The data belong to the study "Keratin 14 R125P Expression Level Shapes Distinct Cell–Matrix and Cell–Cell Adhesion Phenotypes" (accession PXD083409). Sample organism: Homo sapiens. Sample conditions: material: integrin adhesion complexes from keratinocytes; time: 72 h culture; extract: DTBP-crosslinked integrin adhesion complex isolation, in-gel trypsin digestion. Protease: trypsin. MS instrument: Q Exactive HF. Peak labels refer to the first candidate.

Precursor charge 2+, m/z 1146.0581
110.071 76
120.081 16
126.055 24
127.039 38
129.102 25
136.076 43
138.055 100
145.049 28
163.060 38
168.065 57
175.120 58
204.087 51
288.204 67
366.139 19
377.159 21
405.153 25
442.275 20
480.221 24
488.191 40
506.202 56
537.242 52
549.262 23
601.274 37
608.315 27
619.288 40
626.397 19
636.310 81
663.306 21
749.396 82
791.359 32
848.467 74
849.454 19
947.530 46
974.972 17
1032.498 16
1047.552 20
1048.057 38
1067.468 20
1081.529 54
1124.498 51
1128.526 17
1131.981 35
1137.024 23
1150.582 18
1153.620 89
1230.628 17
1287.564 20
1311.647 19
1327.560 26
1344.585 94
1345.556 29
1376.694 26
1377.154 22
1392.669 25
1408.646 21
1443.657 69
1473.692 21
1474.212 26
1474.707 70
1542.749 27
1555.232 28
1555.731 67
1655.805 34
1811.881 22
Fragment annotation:
- H immonium, 110.07
- F immonium, 120.08
- y1-H2O, 129.10
- Y immonium, 136.08
- b4, 480.22
- b5, 537.24
- y5, 549.26
- a6, 608.32
- b6-NH3, 619.29
- b6, 636.31
- y6, 663.31
- b7, 749.40
- y8, 791.36
- b8, 848.47
- b9, 947.53
- y19++, 974.97
- y20++, 1032.50
- y10, 1067.47
- y11, 1124.50
- b11-NH3, 1150.58
- y12, 1287.56
- y13-NH3, 1327.56
- y13, 1344.59
- y14, 1443.66
- y16, 1655.81
- y18, 1811.88
Match: NLDHGVLVVGYGFEGANSNNSK, probability 99%
Theoretical neutral mass: 2290.0978 Da
Bonds covered: 14 of 21
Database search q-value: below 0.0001
Species: Homo sapiens
Order not shown by the fragments: N1-L2, F13-E14, G15-A16, S18-K22